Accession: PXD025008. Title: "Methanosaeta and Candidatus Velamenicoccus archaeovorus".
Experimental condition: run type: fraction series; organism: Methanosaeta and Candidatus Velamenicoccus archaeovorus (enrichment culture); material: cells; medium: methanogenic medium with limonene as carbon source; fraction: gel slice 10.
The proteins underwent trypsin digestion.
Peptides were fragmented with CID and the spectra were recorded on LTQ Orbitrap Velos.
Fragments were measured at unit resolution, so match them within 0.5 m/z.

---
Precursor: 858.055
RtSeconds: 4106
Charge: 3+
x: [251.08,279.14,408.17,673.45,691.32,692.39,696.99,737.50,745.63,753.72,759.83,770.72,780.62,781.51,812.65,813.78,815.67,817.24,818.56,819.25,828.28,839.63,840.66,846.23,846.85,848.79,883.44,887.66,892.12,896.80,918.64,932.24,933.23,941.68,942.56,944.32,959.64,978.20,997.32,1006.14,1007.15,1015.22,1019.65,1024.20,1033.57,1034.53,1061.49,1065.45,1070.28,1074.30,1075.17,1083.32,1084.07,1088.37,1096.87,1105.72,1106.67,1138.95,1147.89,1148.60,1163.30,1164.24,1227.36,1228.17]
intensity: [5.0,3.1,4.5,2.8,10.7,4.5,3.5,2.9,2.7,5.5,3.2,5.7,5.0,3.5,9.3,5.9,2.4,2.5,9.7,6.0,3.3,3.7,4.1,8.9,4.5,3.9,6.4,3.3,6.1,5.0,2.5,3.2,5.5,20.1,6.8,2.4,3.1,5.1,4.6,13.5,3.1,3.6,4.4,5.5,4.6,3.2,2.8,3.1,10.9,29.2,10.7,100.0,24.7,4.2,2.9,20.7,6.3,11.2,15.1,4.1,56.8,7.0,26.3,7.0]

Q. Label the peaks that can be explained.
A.
m/z 691.32: y6
m/z 1033.57: y9 +DQV
m/z 978.20: y16++
m/z 1083.32: y18++ +PL
m/z 1147.89: y19++ +E
m/z 279.14: b2 +DY
m/z 408.17: b3 +E
m/z 696.99: b11++
m/z 892.12: b14++ +FDQ
m/z 941.68: b15++ +V
m/z 1006.14: b16++ +E
m/z 1070.28: b17++ +Q
m/z 1105.72: b18++ +A
m/z 1163.30: b19++ +D
m/z 1227.36: b20++ +K
m/z 818.56: b20+++
m/z 1074.30: y18-H2O++
m/z 251.08: a2
m/z 1138.95: y19-H2O++ or y19-NH3++
m/z 692.39: y6 isotope

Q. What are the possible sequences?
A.
1. DYEPLYHPDYVFDQVEQADKT | almost certain

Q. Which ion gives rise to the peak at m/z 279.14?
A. At m/z 279.14 the ion is b2, which denotes the first 2 residues (DY), charge 1+.

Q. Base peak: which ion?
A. m/z 1083.32 is assigned as y18++, that is, the last 18 residues (PLYHPDYVFDQVEQADKT), charge 2+.